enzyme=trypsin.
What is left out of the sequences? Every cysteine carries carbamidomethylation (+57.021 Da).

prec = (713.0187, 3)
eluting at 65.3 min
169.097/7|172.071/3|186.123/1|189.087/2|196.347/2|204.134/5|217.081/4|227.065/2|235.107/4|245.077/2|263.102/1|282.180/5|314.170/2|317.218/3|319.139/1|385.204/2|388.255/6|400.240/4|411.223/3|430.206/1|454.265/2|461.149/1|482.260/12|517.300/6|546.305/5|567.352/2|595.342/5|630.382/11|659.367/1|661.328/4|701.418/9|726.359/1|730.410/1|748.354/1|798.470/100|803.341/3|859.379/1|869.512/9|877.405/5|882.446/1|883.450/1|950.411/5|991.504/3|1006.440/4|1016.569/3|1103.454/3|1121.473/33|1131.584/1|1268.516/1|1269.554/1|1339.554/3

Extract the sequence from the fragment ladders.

Precursor record: m/z 713.0187 | charge 3+ | neutral mass 2136.034 Da.

y series, read from the C-terminus, beginning at water plus a proton (19.018):
y2 204.134: +185.116 = a gap, perhaps G + K
y3 317.218: +113.084 = L/I
y4 388.255: +71.037 = A
y5 517.300: +129.045 = E
y6 630.382: +113.082 = L/I
y7 701.418: +71.036 = A
y8 798.470: +97.052 = P
y9 869.512: +71.042 = A
y10 1016.569: +147.057 = F
Gap between the last y ion and the whole peptide (MH+): 1120.47 = a gap that this step does not resolve

From a start of one proton (1.007), the b ions read from the N-terminal end:
b2 172.071: +171.064 = a gap, perhaps G + N
b3 319.139: +147.068 = F
b5 546.305: +227.166 = a gap, perhaps K + V
b6 661.328: +115.023 = D
b7 748.354: +87.026 = S
b8 877.405: +129.051 = E
b9 1006.440: +129.035 = E
b10 1121.473: +115.033 = D

So far the sequence reads <gap 171.064>F<gap 227.166>DSEEDFAPALEAL<gap 185.116>, with masses in place of the unread parts. I and L are not distinguished.

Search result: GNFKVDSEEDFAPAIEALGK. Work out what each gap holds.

171.064 = GN (calculated 171.064)
227.166 = KV (calculated 227.163)
185.116 = GK (calculated 185.116)
Calculated mass 2136.038 Da; observed 2136.034 Da.

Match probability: 99%
Peak annotations:
y8	798.470
b10	1121.473
internal PAIEA	482.260
y6	630.382
y7	701.418
y9	869.512
internal AP	169.097
y4	388.255
y5	517.300
b8	877.405
internal PAIEAL	595.342
internal PAI	282.180
b5	546.305
y2	204.134
internal DF-CO	235.107
b9	1006.440
b6	661.328
internal SE	217.081
internal PAIE	411.223
y10	1016.569
b10-H2O	1103.454
b2	172.071
y3	317.218
internal AIEA	385.204
internal AIE	314.170
internal ED	245.077
internal SE-CO	189.087
internal ED-H2O	227.065
b8-H2O	859.379
b7	748.354
y2-H2O	186.123
b4-NH3	430.206
b3	319.139
internal DF	263.102
internal DSEE	461.149